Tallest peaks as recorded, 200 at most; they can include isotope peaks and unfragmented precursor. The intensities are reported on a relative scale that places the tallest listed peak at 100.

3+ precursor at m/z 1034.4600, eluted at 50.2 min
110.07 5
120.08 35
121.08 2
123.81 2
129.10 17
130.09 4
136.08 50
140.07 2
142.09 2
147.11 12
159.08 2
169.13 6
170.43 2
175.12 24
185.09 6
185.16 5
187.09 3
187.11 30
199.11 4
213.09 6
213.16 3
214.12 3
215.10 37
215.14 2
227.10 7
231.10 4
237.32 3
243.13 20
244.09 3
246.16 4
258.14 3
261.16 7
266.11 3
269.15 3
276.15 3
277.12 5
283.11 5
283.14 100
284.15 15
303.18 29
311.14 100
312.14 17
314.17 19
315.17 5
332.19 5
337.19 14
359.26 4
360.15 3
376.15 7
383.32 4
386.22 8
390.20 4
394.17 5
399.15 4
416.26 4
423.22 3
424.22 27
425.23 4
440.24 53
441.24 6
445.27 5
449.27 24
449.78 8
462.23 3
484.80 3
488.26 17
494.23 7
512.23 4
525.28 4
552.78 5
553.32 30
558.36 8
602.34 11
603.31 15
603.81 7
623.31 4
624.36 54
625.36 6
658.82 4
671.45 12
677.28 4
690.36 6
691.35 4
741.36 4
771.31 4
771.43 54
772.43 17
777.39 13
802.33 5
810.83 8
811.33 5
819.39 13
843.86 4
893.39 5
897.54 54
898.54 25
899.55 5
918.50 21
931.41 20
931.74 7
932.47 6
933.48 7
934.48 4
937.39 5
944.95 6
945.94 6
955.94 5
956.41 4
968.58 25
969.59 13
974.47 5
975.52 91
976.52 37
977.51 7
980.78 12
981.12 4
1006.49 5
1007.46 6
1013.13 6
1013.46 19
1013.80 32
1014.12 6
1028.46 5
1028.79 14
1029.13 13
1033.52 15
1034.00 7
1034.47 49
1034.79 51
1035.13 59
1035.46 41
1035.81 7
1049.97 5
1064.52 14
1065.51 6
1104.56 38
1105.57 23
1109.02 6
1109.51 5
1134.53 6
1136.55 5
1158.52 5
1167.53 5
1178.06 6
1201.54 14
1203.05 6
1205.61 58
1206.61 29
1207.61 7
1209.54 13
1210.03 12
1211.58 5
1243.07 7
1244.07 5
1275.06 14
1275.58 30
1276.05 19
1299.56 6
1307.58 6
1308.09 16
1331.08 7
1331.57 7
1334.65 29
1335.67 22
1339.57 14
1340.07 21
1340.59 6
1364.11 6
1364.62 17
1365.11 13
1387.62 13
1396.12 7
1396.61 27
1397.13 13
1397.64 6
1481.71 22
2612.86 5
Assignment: YFLEM[Oxidation]SDTKDMNEFETEGFFALHQR (0.65) / YFLEMSDTKDM[Oxidation]NEFETEGFFALHQR (0.35)
Same sequence; the site is what is uncertain.
Protein's organism: Homo sapiens | Measured neutral mass: 3100.358 Da
Explained peaks, taking the likeliest candidate: 110.07: immonium H; 120.08: immonium F; 121.08: immonium F M+1; 136.08: immonium Y; 175.12: y1; 213.09: ET-18 internal; 215.14: LE-28 internal; 231.10: ET internal; 243.13: LE internal; 244.09: NE internal; 261.16: FL internal; 277.12: EF internal; 283.14: a2; 284.15: a2 M+1; 303.18: y2; 311.14: b2; 312.14: b2 M+1; 386.22: y6^2+; 390.20: FLE internal; 424.22: b3; 425.23: b3 M+1; 440.24: y3; 441.24: y3 M+1; 488.26: y8^2+; 552.78: y9^2+; 553.32: y4; 603.31: y10^2+; 603.81: y10^2+ M+1; 624.36: y5; 625.36: y5 M+1; 658.82: y11-18^2+; 741.36: y12^2+; 771.43: y6; 772.43: y6 M+1; 802.33: b13-17^2+; 810.83: b13^2+; 811.33: b13^2+ M+1; 893.39: y22^3+; 918.50: y7; 975.52: y8; 976.52: y8 M+1; 1013.13: prec-64^3+; 1013.46: prec-64^3+ M+1; 1013.80: prec-64^3+ M+2; 1014.12: prec-64^3+ M+3; 1028.46: prec-18^3+; 1028.79: prec-17^3+; 1029.13: prec-17^3+ M+1; 1104.56: y9; 1105.57: y9 M+1; 1201.54: y20^2+; 1205.61: y10; 1206.61: y10 M+1; 1207.61: y10 M+2; 1243.07: y21-64^2+; 1275.06: y21^2+; 1307.58: y22-64^2+; 1308.09: y22-64^2+ M+1; 1331.08: y22-17^2+; 1331.57: y22-17^2+ M+1; 1334.65: y11; 1339.57: y22^2+; 1340.07: y22^2+ M+1; 1340.59: y22^2+ M+2; 1387.62: y23-17^2+; 1396.12: y23^2+; 1481.71: y12

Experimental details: The origin of the sample is Homo sapiens. The digesting enzyme was trypsin. Ion dissociation was performed by HCD.